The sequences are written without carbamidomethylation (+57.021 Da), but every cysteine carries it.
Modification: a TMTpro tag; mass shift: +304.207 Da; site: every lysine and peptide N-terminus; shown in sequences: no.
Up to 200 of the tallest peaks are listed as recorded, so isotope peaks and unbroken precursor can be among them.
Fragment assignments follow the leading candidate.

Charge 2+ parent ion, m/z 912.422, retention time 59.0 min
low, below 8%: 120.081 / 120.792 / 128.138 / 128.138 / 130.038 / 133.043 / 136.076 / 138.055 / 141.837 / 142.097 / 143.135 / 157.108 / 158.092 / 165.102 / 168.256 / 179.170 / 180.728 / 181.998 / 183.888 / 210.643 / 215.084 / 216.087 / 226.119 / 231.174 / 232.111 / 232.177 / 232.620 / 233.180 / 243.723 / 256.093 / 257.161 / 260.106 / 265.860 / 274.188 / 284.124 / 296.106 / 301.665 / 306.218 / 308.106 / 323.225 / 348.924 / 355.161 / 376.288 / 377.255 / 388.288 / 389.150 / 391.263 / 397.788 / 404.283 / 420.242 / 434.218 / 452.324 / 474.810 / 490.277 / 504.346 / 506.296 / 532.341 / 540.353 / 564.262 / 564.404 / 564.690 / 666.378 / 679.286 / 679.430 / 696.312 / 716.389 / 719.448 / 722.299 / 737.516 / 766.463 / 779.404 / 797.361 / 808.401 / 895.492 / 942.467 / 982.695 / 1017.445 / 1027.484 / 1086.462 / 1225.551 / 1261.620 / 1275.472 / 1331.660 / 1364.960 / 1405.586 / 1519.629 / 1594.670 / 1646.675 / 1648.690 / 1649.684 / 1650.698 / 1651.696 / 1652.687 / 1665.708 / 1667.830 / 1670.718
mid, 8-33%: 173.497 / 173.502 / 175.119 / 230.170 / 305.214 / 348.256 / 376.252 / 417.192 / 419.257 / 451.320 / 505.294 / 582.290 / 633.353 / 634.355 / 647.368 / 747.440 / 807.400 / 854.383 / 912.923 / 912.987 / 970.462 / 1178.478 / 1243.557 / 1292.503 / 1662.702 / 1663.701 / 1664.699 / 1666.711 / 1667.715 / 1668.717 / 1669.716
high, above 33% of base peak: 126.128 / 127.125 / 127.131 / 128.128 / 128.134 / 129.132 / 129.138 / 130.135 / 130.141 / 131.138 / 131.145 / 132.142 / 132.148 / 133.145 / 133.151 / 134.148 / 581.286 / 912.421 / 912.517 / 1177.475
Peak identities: y1 +R (175.119) | y2 +V (274.188) | y3 +C (434.218) | y4 +F (581.286) | y5 +D (696.312) | y6 +T (797.361) | y7 +G (854.383) | y8 +Y (1017.445) | y9 +C (1177.475) | y10 +D (1292.503) | y11 +I (1405.586) | b1 +N (419.257) | b2 +I (532.341) | b3 +D (647.368) | b4 +C (807.400) | b5 +Y (970.462) | b6 +G (1027.484) | b8 +TD (1243.557) | y1-H2O (157.108) | y1-NH3 (158.092) | y2-NH3 (257.161) | y3-NH3 (417.192) | y4-NH3 (564.262) | y5-NH3 (679.286) | y10-NH3 (1275.472) | b8-H2O (1225.551) | a1 (391.263) | a2 (504.346) | a4 (779.404) | a5 (942.467) | precursor^2 (912.421) | internal-CV-CO (232.111) | internal-CV (260.106) | internal-FC (308.106) | internal-IDC (389.150) | immonium F (120.081) | immonium C(cam) (133.043) | immonium Y (136.076) | intact tag (305.214) | reporter (126.128) | reporter (127.125) | reporter (127.131) | reporter (128.128) | reporter (128.134) | reporter (128.138) | reporter (128.138) | reporter (129.132) | reporter (129.138) | reporter (130.135) | reporter (130.141) | reporter (131.138) | reporter (131.145) | reporter (132.142) | reporter (132.148) | reporter (133.145) | reporter (133.151) | reporter (134.148) | intact tag iso1 (306.218) | y4 iso1 (582.290) | b4 iso1 (808.401) | precursor^2 iso1 (912.923) | y9 iso1 (1178.478)
Suggested sequence: NIDCYGTDFCVR
Confidence: high, 99%
Modifications: only the fixed ones | Theoretical neutral mass: 1822.8303 Da | Explained intensity: 76% | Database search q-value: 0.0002 | From protein: Leukocyte receptor cluster member 4 (Mboat7, B5DFK0) | Location: 301-312 | Measured neutral mass: 1822.829 Da | Order not fixed by the main ion series: none

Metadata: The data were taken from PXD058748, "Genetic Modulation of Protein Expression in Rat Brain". Derived from Rattus norvegicus. Sample details: material: whole brain. The proteins had been digested by trypsin. Peptides were fragmented with HCD and the spectra were recorded on Orbitrap Fusion.